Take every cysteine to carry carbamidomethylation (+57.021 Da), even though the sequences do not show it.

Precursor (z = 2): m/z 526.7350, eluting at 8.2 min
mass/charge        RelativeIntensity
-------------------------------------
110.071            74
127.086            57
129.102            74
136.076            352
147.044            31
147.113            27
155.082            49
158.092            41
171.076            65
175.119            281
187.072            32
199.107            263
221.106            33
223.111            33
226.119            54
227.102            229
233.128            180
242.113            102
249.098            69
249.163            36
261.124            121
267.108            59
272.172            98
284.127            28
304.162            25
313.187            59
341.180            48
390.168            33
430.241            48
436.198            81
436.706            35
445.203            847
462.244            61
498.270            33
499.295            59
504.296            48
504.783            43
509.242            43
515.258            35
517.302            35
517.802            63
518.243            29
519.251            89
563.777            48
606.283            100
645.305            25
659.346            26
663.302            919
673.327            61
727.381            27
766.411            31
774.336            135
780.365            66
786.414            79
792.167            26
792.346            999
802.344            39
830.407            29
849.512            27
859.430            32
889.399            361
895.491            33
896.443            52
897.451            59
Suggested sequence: YPEGSSQER [very strong]
Chemical formula: C43H65N13O18 | Matched intensity: 70% | Cleavages seen: 7 of 8 | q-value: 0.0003
Interpreted peaks: 175.119 (y1); 304.162 (y2); 519.251 (y4); 606.283 (y5); 663.302 (y6); 792.346 (y7); 889.399 (y8); 445.203 (y8^2); 261.124 (b2); 390.168 (b3); 158.092 (y1-NH3); 774.336 (y7-H2O); 436.198 (y8-H2O^2); 233.128 (a2); 187.072 (EG internal); 199.107 (PE-CO internal); 227.102 (PE internal); 136.076 (immonium Y)

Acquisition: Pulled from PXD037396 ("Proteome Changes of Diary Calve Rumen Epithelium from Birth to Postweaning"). The sample under study is from Bos taurus. The digesting enzyme was trypsin. These are HCD spectra acquired on Q Exactive HF.